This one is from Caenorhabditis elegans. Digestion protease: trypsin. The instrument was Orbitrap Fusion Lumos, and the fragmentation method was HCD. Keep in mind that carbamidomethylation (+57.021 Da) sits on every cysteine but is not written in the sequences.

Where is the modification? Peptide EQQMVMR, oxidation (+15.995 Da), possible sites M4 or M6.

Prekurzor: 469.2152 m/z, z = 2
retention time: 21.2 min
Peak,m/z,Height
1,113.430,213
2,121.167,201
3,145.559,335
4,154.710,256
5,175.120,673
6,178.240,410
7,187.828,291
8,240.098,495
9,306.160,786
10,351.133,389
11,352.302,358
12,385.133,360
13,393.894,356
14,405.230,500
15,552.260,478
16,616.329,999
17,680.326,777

The modification is located at M4, i.e. EQQM(ox)VMR. Fits M4, not M6: y2 at 306.160 and y3 at 405.230.

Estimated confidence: very high
Fragment assignments: 175.120 (y1) | 240.098 (b2-H2O) | 306.160 (y2) | 405.230 (y3) | 552.260 (y4) | 616.329 (y5-CH4SO) | 680.326 (y5)